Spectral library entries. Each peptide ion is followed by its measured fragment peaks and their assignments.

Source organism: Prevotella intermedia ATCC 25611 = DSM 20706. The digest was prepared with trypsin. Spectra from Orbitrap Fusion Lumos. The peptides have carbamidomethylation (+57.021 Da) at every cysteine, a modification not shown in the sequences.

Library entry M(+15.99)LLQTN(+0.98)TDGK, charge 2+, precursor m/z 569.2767
86.096 8 L/I immonium
129.102 9 y1-H2O
147.113 9 y1
169.134 24
186.087 5
197.129 10 b2-CH4SO
204.134 29 y2
209.165 4
233.132 100 a2
237.160 4
242.150 5 internal LQ
261.127 51 b2
282.182 7
292.203 4
310.213 11 b3-CH4SO
319.162 12 y3
374.211 48 b3
420.209 31 y4
433.156 4 internal TN(+0.98)TD
500.752 14
502.270 4 b4
528.766 5
535.236 29 y5
537.278 12 precursor-CH4SO++
618.273 7 y6-H2O
635.300 7
636.284 43 y6
725.430 4
728.322 4
729.310 6
746.332 22 y7-H2O
747.317 38 y7-NH3
763.358 8
764.344 27 y7
842.390 6
859.416 8 y8-H2O
876.440 13
877.427 56 y8
990.511 9 y9
1000.495 8
Reliability: almost certain, 99%

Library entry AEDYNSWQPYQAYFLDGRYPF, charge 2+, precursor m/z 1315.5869
136.076 6 Y immonium
159.092 5 W immonium
178.245 14
201.087 5 b2
202.082 5 internal NS
251.103 5 internal DY-CO
263.139 11 y2
274.118 4 internal SW
279.097 4 internal DY
292.129 4 internal YQ
316.114 14 b3
389.182 6 internal QPY
393.141 4 internal DYN
462.161 4
479.181 4 b4
535.237 4
639.326 52 y5
680.255 6 b6
754.353 12 y6
838.333 5
848.326 5 b7-H2O
867.436 12 y7
977.373 5 b8-NH3
1014.506 17 y8
1177.569 15 y9
1211.576 7
1237.479 4 b10-NH3
1248.608 18 y10
1347.652 5
1359.650 4 y11-NH3
1376.664 10 y11
1421.385 4
1539.727 7 y12
1550.083 4
1619.752 5 y13-NH3
1636.779 100 y13
1746.848 4
1747.814 8 y14-NH3
1764.841 15 y14
1950.900 8
Reliability: almost certain, 99%